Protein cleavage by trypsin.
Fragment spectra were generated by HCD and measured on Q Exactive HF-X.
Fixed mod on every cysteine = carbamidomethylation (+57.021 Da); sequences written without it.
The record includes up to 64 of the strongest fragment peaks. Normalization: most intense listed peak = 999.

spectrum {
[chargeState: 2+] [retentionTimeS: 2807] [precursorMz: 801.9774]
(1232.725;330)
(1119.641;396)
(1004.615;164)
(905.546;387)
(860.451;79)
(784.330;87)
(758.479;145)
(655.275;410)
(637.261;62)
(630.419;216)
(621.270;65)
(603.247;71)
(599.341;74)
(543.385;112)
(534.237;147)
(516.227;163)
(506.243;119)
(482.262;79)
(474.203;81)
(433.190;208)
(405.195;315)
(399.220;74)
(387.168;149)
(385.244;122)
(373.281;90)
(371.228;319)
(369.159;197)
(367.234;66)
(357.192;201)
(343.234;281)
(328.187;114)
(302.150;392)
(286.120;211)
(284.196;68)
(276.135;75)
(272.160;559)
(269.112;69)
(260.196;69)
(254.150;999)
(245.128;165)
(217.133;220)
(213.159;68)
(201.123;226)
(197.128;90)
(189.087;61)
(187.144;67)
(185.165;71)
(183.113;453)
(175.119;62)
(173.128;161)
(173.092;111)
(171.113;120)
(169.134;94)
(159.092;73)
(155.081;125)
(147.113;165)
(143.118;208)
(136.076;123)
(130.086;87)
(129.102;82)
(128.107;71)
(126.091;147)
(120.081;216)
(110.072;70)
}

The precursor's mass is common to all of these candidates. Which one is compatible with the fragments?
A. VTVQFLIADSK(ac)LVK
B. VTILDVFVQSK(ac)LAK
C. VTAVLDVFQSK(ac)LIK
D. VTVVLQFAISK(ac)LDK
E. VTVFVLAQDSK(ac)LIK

Selected: C, VTAVLDVFQSK(ac)LIK.

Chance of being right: 0.99
Matched peaks: 254.150 b3-H2O, 272.160 b3, 183.113 b2-H2O, 1119.641 y9, 905.546 y7, 1232.725 y10, 371.228 b4, 343.234 a4, 201.123 b2, 120.081 imm. F, 630.419 y5, 143.118 imm. K(ac), 147.113 y1, 1004.615 y8, 173.128 a2, 126.091 imm. K(ac)-NH3, 758.479 y6, 155.081 internal TA-H2O, 385.244 internal TAVL, 171.113 internal AV, 328.187 internal VLD, 543.385 y4, 173.092 internal TA, 373.281 y3, 130.086 y1-NH3, 129.102 y1-H2O, 276.135 internal FQ, 399.220 internal AVLD, 599.341 b6, 185.165 internal VL-CO, 260.196 y2, 213.159 internal VL, 284.196 internal K(ac)L